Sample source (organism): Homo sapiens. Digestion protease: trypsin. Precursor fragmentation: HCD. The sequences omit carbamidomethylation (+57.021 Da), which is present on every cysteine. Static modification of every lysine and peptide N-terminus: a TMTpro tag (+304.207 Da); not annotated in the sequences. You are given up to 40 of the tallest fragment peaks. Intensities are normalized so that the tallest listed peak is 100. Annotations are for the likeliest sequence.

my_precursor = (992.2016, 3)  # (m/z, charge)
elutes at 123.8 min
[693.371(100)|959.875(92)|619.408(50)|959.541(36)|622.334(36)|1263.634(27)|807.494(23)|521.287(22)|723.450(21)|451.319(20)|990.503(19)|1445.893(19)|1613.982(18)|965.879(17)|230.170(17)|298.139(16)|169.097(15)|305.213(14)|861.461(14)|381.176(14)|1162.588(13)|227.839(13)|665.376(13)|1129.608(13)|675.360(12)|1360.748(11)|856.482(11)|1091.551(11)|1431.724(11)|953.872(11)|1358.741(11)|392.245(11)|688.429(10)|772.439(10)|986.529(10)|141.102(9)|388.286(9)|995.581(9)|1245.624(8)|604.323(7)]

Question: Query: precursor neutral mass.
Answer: 2973.583 Da = 3 × (m/z − 1.00728).

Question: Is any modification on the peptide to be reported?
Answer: Yes, it has phosphorylation on S17.

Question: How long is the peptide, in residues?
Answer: Number of residues: 20.

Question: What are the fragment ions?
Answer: 141.102 -> internal AP-28, 169.097 -> internal AP, 298.139 -> internal PAE, 305.213 -> cleaved tag, 392.245 -> b1, 451.319 -> y1, 521.287 -> b2, 604.323 -> b3-18, 619.408 -> y3, 622.334 -> b3, 665.376 -> y6-18^2, 675.360 -> b4-18, 688.429 -> y4-98, 693.371 -> b4, 723.450 -> y8-98^2, 772.439 -> y8^2, 807.494 -> y10-98^2, 856.482 -> y10^2, 861.461 -> b6, 959.541 -> precursor-98^3, 959.875 -> precursor-98^3 M+1, 986.529 -> precursor-17^3, 990.503 -> b7, 1091.551 -> b8, 1129.608 -> b17-98^2, 1162.588 -> b9, 1245.624 -> b10-18, 1263.634 -> b10, 1431.724 -> b12, 1445.893 -> y8-98, 1613.982 -> y10-98

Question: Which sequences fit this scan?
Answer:
  SETAPAETATPAPVEKS[+79.9663]PAK 99%

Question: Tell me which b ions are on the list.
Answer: b1, b2, b3, b4, b6, b7, b8, b9, b10 and b12.